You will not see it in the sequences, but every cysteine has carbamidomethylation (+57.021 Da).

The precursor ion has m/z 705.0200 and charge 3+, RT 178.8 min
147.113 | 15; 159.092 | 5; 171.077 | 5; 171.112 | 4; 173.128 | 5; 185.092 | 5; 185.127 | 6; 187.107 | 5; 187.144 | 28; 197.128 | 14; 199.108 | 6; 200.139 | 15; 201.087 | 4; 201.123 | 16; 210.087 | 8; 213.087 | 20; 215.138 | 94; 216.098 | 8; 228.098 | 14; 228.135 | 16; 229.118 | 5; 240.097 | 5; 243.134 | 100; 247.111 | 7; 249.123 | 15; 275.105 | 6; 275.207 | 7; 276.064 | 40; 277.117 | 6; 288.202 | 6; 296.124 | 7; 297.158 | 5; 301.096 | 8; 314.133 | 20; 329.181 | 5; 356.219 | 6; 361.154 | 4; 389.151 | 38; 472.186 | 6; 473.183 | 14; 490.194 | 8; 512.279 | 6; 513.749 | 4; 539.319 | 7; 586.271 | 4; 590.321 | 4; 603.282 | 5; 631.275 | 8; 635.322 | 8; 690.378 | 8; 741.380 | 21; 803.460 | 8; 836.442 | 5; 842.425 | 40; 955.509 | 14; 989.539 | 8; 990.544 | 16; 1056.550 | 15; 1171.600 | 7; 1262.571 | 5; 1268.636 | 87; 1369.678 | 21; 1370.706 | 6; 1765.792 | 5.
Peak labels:
| m/z | ion |
|---|---|
| 147.113 | y(1) +K |
| 275.207 | y(2) +K |
| 539.319 | y(4) +TY |
| 741.380 | y(6) +SD |
| 842.425 | y(7) +T |
| 955.509 | y(8) +L |
| 1056.550 | y(9) +T |
| 1268.636 | y(11) +PD |
| 1369.678 | y(12) +T |
| 243.134 | b(2) +LE |
| 356.219 | b(3) +I |
| 631.275 | b(5) +CN(+0.98) |
| 215.138 | a(2) |
| 603.282 | a(5) |
| 171.112 | internal-TP-CO |
| 185.092 | internal-PD-CO |
| 199.108 | internal-TP |
| 201.123 | internal-N(+0.98)L-CO |
| 213.087 | internal-PD |
| 229.118 | internal-N(+0.98)L |
| 276.064 | internal-CN(+0.98) |
| 296.124 | internal-TPD-H2O |
| 314.133 | internal-TPD |
| 389.151 | internal-ICN(+0.98) |
| 490.194 | internal-CN(+0.98)LT |
Match: LEICN(+0.98)LTPDTLTSDTYKK
Reliability: 0.85
Also possible: LEICNLTPDTLTSDTYKK picked at isotope +1, probability 0.15
Modifications: deamidation on N5 | Formula: C91H149N21O34S | Calculated monoisotopic mass: 2112.0297 Da | Share of listed intensity explained: 66% | Cleavages seen: 12 of 17 | Source protein: Calpain-2 catalytic subunit (CAPN2, P17655) | Taxon: Homo sapiens | Residues whose order the peaks leave open: L1-E2, C4-N5, P8-D9, S13-D14, T15-Y16

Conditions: Organism: Homo sapiens. Recorded for this sample: material: eutopic endometrial stromal cells; clinical group: control (no endometriosis); method: SILAC spike-in standard, Q Exactive LC-MS/MS. The digestion used trypsin. How were the ions fragmented? By HCD.